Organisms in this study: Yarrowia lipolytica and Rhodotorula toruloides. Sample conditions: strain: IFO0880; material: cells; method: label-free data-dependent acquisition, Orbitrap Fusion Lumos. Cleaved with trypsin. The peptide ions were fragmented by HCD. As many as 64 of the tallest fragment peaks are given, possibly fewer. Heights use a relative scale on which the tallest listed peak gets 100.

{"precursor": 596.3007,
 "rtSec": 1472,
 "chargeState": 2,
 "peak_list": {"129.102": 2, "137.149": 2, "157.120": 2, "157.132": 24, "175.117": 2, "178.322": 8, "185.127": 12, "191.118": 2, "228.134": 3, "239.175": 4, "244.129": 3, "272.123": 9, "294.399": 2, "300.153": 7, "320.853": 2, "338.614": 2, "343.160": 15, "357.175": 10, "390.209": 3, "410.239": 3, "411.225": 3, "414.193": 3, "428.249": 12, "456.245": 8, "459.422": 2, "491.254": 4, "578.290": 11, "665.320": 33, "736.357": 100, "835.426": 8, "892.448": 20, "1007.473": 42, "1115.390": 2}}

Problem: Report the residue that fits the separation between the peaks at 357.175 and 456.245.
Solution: The distance between the peaks is 99.070, which fits the residue mass of valine (V), 99.068.

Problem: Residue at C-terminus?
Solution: Arginine, symbol R.

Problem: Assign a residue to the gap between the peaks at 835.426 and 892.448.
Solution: They sit 57.022 apart, and that matches glycine (G) (residue mass 57.021).

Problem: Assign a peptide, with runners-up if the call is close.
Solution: ALDGVASSTSQR [0.99]

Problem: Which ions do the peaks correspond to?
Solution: y7 (736.36); y10 (1007.47); y6 (665.32); a2 (157.13); y9 (892.45); int. DGVA (343.16); a5 (428.25); b2 (185.13); y5 (578.29); b4 (357.18); int. DGV (272.12); b5 (456.25); y8 (835.43); b3 (300.15); y4 (491.25); int. GVA (228.13); y3 (390.21); y1 (175.12)